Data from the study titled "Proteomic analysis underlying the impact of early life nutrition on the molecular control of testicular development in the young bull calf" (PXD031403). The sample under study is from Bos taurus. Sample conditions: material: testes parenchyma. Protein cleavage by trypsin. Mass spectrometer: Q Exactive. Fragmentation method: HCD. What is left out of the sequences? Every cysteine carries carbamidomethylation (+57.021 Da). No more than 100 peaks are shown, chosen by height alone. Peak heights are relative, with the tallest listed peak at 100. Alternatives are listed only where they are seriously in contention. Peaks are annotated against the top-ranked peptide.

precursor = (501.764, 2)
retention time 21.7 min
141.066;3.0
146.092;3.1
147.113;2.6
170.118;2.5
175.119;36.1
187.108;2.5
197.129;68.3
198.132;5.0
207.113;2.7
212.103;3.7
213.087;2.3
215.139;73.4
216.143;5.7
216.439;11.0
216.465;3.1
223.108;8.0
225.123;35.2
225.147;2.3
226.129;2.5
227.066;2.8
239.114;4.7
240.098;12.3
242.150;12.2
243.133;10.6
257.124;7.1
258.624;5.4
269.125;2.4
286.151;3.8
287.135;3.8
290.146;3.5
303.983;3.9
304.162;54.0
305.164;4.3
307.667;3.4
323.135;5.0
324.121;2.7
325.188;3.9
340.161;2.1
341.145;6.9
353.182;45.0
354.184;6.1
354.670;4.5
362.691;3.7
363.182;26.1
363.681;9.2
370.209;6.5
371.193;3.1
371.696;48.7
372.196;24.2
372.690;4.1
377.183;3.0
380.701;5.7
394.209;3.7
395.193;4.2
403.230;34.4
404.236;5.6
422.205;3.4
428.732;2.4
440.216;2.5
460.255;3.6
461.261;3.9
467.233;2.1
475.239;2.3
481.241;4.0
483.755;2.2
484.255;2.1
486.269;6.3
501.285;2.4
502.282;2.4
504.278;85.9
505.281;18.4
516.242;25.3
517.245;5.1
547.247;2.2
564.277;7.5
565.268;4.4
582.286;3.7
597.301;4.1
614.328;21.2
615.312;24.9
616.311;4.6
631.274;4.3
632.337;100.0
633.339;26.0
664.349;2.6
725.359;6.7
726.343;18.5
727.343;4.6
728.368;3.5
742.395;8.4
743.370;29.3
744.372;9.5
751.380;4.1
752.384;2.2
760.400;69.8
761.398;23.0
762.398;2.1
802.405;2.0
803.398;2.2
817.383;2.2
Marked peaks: 175.119: y1; 215.139: a2; 216.143: a2 iso1; 225.123: b2-H2O; 226.129: b2-H2O iso1; 242.150: internal LQ; 243.133: b2; 257.124: internal QQ; 286.151: y2-H2O; 287.135: y2-NH3; 304.162: y2; 305.164: y2 iso1; 307.667: y5-H2O(2+); 353.182: b3-H2O; 354.184: b3-H2O iso1; 370.209: internal LQQ; 371.193: b3; 371.696: y6-H2O(2+); 372.196: y6-H2O(2+) iso1; 380.701: y6(2+); 403.230: y3; 404.236: y3 iso1; 428.732: y7-NH3(2+); 481.241: b4-H2O; 486.269: y4-H2O; 504.278: y4; 505.281: y4 iso1; 582.286: b5-H2O; 614.328: y5-H2O; 615.312: y5-NH3; 616.311: y5-NH3 iso1; 632.337: y5; 633.339: y5 iso1; 743.370: y6-NH3; 744.372: y6-NH3 iso1; 760.400: y6; 761.398: y6 iso1; 762.398: y6 iso2
Likeliest peptide: ELQQTVER
Posterior probability: 0.99
Other contenders: n/a
Modified residues: none
Calculated mass: 1001.5142 Da
Intensity explained: 70%
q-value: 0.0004